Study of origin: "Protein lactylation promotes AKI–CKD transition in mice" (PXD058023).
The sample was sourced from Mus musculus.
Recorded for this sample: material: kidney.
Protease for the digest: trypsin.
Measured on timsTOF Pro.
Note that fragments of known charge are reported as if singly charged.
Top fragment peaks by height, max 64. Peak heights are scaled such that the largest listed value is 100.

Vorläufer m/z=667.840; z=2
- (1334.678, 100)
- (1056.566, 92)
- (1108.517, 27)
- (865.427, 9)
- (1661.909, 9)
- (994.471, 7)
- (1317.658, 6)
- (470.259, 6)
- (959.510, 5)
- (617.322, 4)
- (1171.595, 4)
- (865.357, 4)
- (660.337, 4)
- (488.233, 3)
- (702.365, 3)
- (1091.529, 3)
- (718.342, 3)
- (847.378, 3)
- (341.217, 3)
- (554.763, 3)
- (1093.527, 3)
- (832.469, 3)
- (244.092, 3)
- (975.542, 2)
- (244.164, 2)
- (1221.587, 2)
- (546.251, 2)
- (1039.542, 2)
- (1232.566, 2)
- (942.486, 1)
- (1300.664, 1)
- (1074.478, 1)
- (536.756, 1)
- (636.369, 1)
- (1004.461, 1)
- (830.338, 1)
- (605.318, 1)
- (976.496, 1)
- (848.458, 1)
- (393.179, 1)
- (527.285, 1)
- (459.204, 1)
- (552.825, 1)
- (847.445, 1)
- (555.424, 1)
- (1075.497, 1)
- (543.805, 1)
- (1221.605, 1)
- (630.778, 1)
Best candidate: LINEYK[hydroxyisobutyryl]EDPK, fairly high
PTMs: hydroxyisobutyrylation on K6 | Elemental formula: C60H95N13O21 | Theoretical neutral mass: 1333.6765 Da | Matched intensity: 50% | Cleavages seen: 8 of 9 | Taxon: Mus musculus | Order taken from the database: P9-K10
Fragment matches:
244.16  y2+
488.23  y4+
702.37  y5+
865.43  y6+
994.47  y7+
1108.52  y8+
554.76  y8++
1221.61  y9+
341.22  b3+
470.26  b4+
847.45  b6+
976.50  b7+
1091.53  b8+
546.25  y8-NH3++
1334.68  precursor+
459.20  int(K[hydroxyisobutyryl]ED)